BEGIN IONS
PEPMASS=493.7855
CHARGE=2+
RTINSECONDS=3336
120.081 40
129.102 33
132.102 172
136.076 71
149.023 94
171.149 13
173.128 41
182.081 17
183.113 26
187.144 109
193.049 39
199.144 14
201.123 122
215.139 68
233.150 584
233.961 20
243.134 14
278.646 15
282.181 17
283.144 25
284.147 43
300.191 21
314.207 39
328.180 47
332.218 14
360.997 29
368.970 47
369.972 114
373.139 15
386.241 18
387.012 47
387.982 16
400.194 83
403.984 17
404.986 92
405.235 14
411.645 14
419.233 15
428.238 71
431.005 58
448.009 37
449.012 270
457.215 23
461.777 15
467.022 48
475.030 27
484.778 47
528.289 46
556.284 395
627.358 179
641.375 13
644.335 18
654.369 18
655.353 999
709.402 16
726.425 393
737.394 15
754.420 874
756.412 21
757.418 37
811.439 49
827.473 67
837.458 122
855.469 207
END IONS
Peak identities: y1 +I = 132.102 | y2 +T = 233.150 | y3 +V = 332.218 | b3 +RQD = 400.194 | b4 +G = 457.215 | b5 +V = 556.284 | b5 2+ = 278.646 | b6 +V = 655.353 | b6 2+ = 328.180 | b7 +V = 754.420 | b8 +T = 855.469 | b8 2+ = 428.238 | y2-H2O = 215.139 | y3-H2O = 314.207 | b7-NH3 = 737.394 | b8-H2O = 837.458 | b8-H2O 2+ = 419.233 | a5 = 528.289 | a6 = 627.358 | a7 = 726.425 | a8 = 827.473 | precursor-H2O 2+ = 484.778 | int VV-CO = 171.149 | int VT-CO = 173.128 | int VT-H2O = 183.113 | int VV = 199.144 | int VT = 201.123 | int VVT-H2O = 282.181 | int VVT = 300.191
Leading candidate: RQDGVVVTI (99%)
Modified residues: none; Chemical formula: C42H75N13O14; Backbone bonds with an ion: 6 of 8; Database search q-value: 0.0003; Organism: Homo sapiens; Neutral mass: 985.556 Da; Order not shown by the fragments: R1-D3

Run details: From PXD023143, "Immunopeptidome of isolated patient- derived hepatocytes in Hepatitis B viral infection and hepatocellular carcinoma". Organism: Homo sapiens. Sample preparation did not include digestion with a protease. MS2 spectra: HCD, acquired on Orbitrap Fusion Lumos.